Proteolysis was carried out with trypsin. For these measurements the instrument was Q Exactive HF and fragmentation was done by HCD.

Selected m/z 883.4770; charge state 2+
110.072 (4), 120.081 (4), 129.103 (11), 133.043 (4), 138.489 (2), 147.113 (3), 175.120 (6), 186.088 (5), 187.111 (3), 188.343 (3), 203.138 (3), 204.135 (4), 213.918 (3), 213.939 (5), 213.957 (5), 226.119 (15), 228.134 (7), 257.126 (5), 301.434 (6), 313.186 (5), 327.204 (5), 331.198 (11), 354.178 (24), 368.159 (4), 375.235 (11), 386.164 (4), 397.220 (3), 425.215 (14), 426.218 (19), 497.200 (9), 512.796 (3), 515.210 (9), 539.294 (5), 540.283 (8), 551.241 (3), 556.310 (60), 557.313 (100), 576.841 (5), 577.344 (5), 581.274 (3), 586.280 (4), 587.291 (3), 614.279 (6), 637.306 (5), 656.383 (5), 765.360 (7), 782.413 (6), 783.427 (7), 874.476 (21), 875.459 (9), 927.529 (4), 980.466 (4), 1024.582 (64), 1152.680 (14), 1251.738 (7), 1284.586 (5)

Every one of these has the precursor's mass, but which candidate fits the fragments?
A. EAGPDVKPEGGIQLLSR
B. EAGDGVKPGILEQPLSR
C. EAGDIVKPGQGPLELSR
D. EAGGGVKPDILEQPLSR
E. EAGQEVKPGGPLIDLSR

E, sequence EAGQEVKPGGPLIDLSR. The number of matched b and y ions is 4 for A, 3 for B, 3 for C, 3 for D and 12 for E.

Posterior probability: 99%
Peak annotations:
| m/z | ion |
|---|---|
| 175.12 | y1 |
| 257.13 | int AGQ |
| 368.16 | b4-H2O |
| 375.24 | y3 |
| 386.16 | b4 |
| 497.20 | b5-H2O |
| 512.80 | y10(2+) |
| 515.21 | b5 |
| 576.84 | y11(2+) |
| 577.34 | y11(2+)+i |
| 586.28 | a6 |
| 614.28 | b6 |
| 783.43 | y15(2+) |
| 874.48 | parent-H2O(2+) |
| 927.53 | y9 |
| 1024.58 | y10 |
| 1152.68 | y11 |
| 1251.74 | y12 |